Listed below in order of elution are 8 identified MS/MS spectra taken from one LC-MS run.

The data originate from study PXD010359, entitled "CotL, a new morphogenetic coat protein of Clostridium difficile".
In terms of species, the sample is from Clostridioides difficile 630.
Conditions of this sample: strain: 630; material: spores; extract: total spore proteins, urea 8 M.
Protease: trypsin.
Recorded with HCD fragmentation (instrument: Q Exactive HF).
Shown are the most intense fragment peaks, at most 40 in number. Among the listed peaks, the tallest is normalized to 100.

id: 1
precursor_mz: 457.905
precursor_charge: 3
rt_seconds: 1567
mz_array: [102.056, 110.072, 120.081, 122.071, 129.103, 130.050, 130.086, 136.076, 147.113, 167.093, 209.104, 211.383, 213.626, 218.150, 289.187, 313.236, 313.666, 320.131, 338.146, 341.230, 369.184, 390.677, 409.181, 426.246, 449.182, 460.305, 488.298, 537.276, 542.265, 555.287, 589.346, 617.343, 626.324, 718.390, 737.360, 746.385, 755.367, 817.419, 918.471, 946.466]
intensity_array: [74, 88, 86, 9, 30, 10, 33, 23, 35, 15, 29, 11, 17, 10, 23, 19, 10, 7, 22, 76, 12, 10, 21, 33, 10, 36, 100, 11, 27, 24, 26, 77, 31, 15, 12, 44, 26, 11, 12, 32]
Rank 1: RIAFEEAEHAAK (confidence 99%)
Assignments:
- 102.056: imm E
- 110.072: imm H
- 120.081: imm F
- 129.103: y1-H2O
- 130.086: y1-NH3
- 147.113: y1
- 209.104: int HA
- 213.626: y4²⁺
- 218.150: y2
- 289.187: y3
- 313.236: a3
- 313.666: y6²⁺
- 338.146: int AEH
- 341.230: b3
- 369.184: y7-H2O²⁺
- 409.181: int AEHA
- 426.246: y4
- 460.305: a4
- 488.298: b4
- 537.276: y5-H2O
- 542.265: b9²⁺
- 555.287: y5
- 589.346: a5
- 617.343: b5
- 626.324: y6
- 718.390: a6
- 737.360: y7-H2O
- 746.385: b6
- 755.367: y7
- 817.419: b7
- 918.471: a8
- 946.466: b8

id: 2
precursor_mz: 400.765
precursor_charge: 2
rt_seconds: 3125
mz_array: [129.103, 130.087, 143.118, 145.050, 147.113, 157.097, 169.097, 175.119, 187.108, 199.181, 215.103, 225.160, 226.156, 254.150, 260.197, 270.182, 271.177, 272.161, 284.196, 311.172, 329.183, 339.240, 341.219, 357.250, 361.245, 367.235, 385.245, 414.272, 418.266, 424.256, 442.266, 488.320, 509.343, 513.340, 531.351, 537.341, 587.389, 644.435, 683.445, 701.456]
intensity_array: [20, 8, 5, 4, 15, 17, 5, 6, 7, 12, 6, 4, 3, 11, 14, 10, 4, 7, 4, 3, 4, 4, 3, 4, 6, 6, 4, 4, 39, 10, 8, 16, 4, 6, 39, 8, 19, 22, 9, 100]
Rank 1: VGLIGTIK (confidence 99%)
Assignments:
- 129.103: a2
- 130.087: y1-NH3
- 147.113: y1
- 157.097: b2
- 254.150: int IGT-H2O
- 260.197: y2
- 270.182: b3
- 272.161: int IGT
- 284.196: int GLI
- 341.219: int GLIG
- 361.245: y3
- 385.245: int LIGT
- 418.266: y4
- 513.340: y5-H2O
- 531.351: y5
- 644.435: y6
- 683.445: y7-H2O
- 701.456: y7

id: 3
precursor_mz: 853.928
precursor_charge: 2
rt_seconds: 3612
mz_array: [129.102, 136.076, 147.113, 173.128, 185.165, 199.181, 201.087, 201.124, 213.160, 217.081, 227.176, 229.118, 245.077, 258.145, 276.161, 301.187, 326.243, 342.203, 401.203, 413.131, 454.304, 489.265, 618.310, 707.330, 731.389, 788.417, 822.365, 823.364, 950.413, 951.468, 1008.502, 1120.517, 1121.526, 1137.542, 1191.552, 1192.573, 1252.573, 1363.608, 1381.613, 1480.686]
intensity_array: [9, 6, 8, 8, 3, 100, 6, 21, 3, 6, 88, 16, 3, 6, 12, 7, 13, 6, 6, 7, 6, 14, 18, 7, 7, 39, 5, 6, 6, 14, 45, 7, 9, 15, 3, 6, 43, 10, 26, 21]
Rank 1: IIVEDEGYGIENVEK (confidence 99%)
Assignments:
- 129.102: y1-H2O
- 136.076: imm Y
- 147.113: y1
- 185.165: int IV-CO
- 199.181: a2
- 201.124: int VE-CO
- 213.160: int IV
- 217.081: int ED-CO
- 227.176: b2
- 229.118: int VE
- 245.077: int ED
- 258.145: y2-H2O
- 326.243: b3
- 342.203: int IVE
- 489.265: y4
- 618.310: y5
- 731.389: y6
- 788.417: y7
- 951.468: y8
- 1008.502: y9
- 1120.517: y10-NH3
- 1121.526: y10-NH3 iso1
- 1137.542: y10
- 1252.573: y11
- 1363.608: y12-H2O
- 1381.613: y12
- 1480.686: y13

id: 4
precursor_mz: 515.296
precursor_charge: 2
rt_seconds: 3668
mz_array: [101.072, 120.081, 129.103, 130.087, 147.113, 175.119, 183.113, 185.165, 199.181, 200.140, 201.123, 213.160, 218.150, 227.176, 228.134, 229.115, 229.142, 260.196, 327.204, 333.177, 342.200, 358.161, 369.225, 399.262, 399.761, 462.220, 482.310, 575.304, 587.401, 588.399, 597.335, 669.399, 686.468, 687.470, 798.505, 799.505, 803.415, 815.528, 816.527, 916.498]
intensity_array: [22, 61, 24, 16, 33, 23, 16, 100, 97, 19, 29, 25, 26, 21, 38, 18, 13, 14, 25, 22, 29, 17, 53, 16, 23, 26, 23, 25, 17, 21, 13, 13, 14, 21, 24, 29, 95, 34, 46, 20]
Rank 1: IIDIIEDAK (confidence 99%)
Assignments:
- 129.103: y1-H2O
- 130.087: y1-NH3
- 147.113: y1
- 199.181: a2
- 200.140: y2-H2O
- 201.123: y2-NH3
- 218.150: y2
- 227.176: b2
- 333.177: y3
- 342.200: b3
- 358.161: int IED
- 462.220: y4
- 575.304: y5
- 803.415: y7
- 916.498: y8

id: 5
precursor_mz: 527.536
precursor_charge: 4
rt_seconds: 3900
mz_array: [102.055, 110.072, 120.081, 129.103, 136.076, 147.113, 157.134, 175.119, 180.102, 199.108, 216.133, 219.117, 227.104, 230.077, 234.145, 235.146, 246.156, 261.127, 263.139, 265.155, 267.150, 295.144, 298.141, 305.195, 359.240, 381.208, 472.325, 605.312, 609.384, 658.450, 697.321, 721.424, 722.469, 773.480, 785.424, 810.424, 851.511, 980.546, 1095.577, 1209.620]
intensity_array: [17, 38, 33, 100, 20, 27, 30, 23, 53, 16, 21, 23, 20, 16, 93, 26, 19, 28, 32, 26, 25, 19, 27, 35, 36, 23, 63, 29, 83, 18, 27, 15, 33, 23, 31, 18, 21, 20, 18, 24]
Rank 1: IM(ox)VKPEAINDEEIHLLAR (confidence 99%)
Assignments:
- 102.055: imm E
- 110.072: imm H
- 175.119: y1
- 199.108: int PE-CO
- 227.104: int PE
- 230.077: int ND
- 246.156: y2
- 261.127: b2
- 298.141: int PEA
- 305.195: y5²⁺
- 359.240: y3
- 472.325: y4
- 605.312: y10²⁺
- 609.384: y5
- 721.424: b7-CH4SO
- 722.469: y6
- 785.424: b7
- 810.424: y14²⁺
- 851.511: y7
- 980.546: y8
- 1095.577: y9
- 1209.620: y10

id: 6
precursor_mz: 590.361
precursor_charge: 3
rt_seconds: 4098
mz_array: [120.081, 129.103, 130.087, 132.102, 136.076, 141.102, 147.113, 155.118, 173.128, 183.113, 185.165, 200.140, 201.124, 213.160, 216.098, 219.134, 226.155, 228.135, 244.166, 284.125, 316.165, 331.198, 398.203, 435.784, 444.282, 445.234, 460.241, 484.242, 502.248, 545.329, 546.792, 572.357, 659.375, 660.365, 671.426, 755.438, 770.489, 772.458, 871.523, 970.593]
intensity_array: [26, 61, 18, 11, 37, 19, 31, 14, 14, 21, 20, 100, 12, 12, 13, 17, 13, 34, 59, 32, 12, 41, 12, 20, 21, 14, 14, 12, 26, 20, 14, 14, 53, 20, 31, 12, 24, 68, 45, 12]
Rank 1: NLKKPFAVVLNTLSPK (confidence 99%)
Assignments:
- 120.081: imm F
- 129.103: y1-H2O
- 130.087: y1-NH3
- 147.113: y1
- 173.128: int LS-CO
- 183.113: int LS-H2O
- 185.165: int VL-CO
- 200.140: a2
- 201.124: int LS
- 213.160: int VL
- 216.098: int NT
- 226.155: y2-H2O
- 228.135: b2
- 244.166: y2
- 316.165: int PFA
- 331.198: y3
- 444.282: y4
- 545.329: y5
- 659.375: y6
- 755.438: y7-NH3
- 772.458: y7
- 871.523: y8
- 970.593: y9

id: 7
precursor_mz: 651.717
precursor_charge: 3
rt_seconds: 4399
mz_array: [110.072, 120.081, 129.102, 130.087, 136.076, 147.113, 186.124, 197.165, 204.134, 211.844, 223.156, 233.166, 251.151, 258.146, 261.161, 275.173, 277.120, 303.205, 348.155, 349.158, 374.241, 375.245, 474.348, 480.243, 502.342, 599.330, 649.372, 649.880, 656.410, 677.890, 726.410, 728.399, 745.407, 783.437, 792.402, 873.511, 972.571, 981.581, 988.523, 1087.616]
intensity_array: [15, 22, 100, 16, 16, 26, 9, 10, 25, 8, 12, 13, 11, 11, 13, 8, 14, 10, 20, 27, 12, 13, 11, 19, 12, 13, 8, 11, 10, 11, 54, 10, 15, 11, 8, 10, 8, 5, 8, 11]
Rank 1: KLFIPGPIDVKEEVLQK (confidence 99%)
Assignments:
- 120.081: imm F
- 129.102: y1-H2O
- 130.087: y1-NH3
- 147.113: y1
- 186.124: b3-H2O²⁺
- 233.166: int LF-CO
- 258.146: y2-NH3
- 261.161: int LF
- 275.173: y2
- 374.241: int LFI
- 474.348: a4
- 480.243: int PGPID
- 502.342: b4
- 599.330: y5-NH3
- 649.372: y11²⁺
- 656.410: b6
- 677.890: y12²⁺
- 726.410: y13²⁺
- 745.407: y6
- 783.437: b14²⁺
- 873.511: y7
- 972.571: y8
- 981.581: b9
- 1087.616: y9

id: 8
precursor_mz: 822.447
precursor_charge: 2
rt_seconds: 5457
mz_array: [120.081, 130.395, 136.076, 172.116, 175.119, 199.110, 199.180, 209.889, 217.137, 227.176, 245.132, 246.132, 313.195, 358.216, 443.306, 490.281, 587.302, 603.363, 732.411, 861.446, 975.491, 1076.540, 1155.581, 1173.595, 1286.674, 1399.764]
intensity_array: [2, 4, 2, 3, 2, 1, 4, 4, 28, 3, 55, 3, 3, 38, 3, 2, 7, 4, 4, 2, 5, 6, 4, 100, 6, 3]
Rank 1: MLLIPTNEELMIAR (confidence 99%)
Assignments:
- 175.119: y1
- 199.110: int PT
- 199.180: int LL-CO
- 217.137: a2
- 227.176: int LL
- 245.132: b2
- 358.216: b3
- 490.281: y4
- 587.302: y10²⁺
- 603.363: y5
- 732.411: y6
- 861.446: y7
- 975.491: y8
- 1076.540: y9
- 1155.581: y10-H2O
- 1173.595: y10
- 1286.674: y11
- 1399.764: y12